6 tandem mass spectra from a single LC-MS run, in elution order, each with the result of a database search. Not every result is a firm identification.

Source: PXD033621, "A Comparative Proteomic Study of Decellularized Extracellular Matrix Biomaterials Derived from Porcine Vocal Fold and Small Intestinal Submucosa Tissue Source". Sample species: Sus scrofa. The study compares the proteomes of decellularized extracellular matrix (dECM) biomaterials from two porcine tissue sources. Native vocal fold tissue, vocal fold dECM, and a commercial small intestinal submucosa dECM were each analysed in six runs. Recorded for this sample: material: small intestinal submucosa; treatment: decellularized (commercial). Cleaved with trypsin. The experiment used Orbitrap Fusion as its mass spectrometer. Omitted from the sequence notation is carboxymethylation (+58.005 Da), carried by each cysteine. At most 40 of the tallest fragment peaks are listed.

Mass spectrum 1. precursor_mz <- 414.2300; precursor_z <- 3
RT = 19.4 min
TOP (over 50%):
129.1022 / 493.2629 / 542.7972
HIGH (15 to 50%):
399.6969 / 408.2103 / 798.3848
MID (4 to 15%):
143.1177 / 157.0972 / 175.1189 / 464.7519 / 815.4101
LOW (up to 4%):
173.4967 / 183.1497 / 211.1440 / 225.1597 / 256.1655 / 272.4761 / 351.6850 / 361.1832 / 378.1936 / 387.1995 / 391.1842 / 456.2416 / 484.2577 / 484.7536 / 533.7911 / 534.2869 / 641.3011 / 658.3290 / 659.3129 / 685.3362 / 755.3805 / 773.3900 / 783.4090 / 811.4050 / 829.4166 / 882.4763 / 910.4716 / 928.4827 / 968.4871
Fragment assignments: no assignments
Rank 1: no peptide assigned

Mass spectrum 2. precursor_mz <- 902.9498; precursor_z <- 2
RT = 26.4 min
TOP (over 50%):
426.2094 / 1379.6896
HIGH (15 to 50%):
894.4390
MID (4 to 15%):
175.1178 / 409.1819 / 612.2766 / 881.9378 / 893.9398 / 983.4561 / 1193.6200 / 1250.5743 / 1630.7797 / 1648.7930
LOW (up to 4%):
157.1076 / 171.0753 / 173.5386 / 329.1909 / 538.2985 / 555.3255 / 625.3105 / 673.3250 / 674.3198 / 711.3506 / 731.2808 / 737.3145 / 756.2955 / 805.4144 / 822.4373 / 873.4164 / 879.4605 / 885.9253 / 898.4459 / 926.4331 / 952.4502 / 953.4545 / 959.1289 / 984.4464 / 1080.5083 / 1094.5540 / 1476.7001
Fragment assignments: no assignments
Rank 1: unassigned

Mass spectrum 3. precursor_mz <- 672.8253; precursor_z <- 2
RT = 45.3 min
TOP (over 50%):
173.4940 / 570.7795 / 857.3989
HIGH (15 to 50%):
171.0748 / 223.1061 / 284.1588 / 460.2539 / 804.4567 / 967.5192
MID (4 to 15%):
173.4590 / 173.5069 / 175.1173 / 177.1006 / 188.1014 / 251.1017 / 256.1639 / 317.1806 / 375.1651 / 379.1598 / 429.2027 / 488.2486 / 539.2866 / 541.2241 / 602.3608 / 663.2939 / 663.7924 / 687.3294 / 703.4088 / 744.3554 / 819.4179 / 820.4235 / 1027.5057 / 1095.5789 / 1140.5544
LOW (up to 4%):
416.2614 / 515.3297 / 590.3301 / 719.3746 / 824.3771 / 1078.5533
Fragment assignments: no assignments
Rank 1: none found

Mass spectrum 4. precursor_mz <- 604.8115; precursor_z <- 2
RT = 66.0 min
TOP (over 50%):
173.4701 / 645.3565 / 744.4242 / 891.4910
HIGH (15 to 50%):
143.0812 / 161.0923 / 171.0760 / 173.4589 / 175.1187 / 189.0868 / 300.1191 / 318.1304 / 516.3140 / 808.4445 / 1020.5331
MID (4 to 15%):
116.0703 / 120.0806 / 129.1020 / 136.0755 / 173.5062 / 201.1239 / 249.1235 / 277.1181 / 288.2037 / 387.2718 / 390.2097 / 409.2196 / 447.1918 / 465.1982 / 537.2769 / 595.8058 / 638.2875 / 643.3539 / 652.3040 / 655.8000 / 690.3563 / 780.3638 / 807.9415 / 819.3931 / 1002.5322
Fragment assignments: [(175.1187, "y1 +R"), (288.2037, "y2 +I"), (387.2718, "y3 +V"), (516.3140, "y4 +E"), (645.3565, "y5 +E"), (744.4242, "y6 +V"), (891.4910, "y7 +F"), (1020.5331, "y8 +E"), (189.0868, "b2 +ST"), (318.1304, "b3 +E"), (465.1982, "b4 +F"), (1002.5322, "y8-H2O"), (171.0760, "b2-H2O"), (300.1191, "b3-H2O"), (447.1918, "b4-H2O"), (161.0923, "a2"), (595.8058, "precursor-H2O^2"), (249.1235, "int EF-CO"), (277.1181, "int EF"), (120.0806, "imm(F)")]
Rank 1: STEFVEEVIR
Confidence in the match: confident
Elemental formula: C53H85N13O19 | Cleavages seen: 8 of 9 | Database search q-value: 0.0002

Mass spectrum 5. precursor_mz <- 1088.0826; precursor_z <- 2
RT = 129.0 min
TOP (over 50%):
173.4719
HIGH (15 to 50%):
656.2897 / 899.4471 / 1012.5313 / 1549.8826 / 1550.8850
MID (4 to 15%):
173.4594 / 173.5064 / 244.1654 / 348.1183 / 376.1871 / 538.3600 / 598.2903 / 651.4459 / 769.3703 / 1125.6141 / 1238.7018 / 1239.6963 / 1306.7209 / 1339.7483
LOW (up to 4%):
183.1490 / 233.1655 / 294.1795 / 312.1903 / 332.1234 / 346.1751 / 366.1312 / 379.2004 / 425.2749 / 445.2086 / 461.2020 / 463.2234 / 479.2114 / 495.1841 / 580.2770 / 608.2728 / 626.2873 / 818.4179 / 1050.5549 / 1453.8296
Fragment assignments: [(244.1654, "y2 +PK"), (899.4471, "y8"), (1012.5313, "y9 +I"), (1125.6141, "y10 +I"), (1238.7018, "y11 +L"), (1339.7483, "y12 +T"), (1549.8826, "y14 +PI"), (376.1871, "b3 +LFD"), (463.2234, "b4 +S"), (626.2873, "b5 +Y"), (1050.5549, "b9"), (445.2086, "b4-H2O"), (608.2728, "b5-H2O"), (818.4179, "b7-H2O"), (233.1655, "a2"), (598.2903, "a5"), (294.1795, "int PIT-H2O"), (312.1903, "int PIT"), (348.1183, "int DSY-H2O"), (366.1312, "int DSY"), (425.2749, "int PITL"), (538.3600, "int PITLI"), (651.4459, "int PITLII"), (656.2897, "int PQEVSD"), (1239.6963, "y11 13C"), (1550.8850, "y14 13C")]
Rank 1: LFDSYPITLIIPQEVSDPK
Confidence in the match: confident
Elemental formula: C102H159N21O31 | Cleavages seen: 9 of 18 | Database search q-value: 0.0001

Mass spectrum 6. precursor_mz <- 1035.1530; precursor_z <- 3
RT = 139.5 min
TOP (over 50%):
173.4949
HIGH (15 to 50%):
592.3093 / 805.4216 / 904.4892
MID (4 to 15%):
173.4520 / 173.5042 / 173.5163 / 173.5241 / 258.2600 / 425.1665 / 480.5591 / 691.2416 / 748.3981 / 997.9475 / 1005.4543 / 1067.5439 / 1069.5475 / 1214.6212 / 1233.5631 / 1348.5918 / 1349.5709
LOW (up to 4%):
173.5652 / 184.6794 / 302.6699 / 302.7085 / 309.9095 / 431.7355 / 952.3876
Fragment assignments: [(592.3093, "y5"), (748.3981, "y7 +GV"), (805.4216, "y8 +G"), (904.4892, "y9 +V"), (1067.5439, "y10 +Y"), (1214.6212, "y11 +F"), (1005.4543, "b10"), (1233.5631, "b12 +DL"), (1348.5918, "b13 +D")]
Rank 1: GEFAGDDSLLDLDPEDTVFYVGGVPSNFK
Confidence in the match: fairly confident
Elemental formula: C140H203N31O49 | Cleavages seen: 9 of 28 | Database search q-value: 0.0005